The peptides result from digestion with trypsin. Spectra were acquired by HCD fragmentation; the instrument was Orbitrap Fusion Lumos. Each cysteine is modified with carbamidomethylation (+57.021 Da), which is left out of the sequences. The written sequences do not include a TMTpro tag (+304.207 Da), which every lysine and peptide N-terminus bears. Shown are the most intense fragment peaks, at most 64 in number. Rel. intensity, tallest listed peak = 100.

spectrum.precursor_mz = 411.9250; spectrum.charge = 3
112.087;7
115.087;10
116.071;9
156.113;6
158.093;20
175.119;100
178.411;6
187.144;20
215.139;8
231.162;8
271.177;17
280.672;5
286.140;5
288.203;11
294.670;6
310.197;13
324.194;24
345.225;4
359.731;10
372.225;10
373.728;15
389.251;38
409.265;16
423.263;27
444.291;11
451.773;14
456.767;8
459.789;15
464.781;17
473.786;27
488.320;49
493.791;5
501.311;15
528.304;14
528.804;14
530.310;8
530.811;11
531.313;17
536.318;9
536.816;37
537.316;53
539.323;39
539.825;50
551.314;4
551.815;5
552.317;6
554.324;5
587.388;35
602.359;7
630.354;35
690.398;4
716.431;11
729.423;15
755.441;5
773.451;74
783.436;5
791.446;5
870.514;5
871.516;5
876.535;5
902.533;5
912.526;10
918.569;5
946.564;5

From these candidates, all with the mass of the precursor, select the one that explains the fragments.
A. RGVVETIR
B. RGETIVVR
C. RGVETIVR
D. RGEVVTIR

Result: D, RGEVVTIR. Count the b and y ions that match: 9 for A, 6 for B, 6 for C and 13 for D.

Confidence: 0.99
What each peak is:
* 175.119 = y1
* 773.451 = y7
* 488.320 = y4
* 389.251 = y3
* 587.388 = y5
* 630.354 = b3-NH3
* 423.263 = b5++
* 473.786 = b6++
* 324.194 = b3++
* 187.144 = int TI-CO
* 158.093 = y1-NH3
* 464.781 = b6-H2O++
* 271.177 = y2-NH3
* 729.423 = b4-NH3
* 501.311 = b2-NH3
* 373.728 = b4++
* 288.203 = y2
* 716.431 = y6
* 372.225 = y3-NH3
* 215.139 = int TI
* 231.162 = b1++
* 112.087 = imm. R-NH3
* 946.564 = b6
* 918.569 = a6
* 755.441 = y7-H2O
* 286.140 = int GEV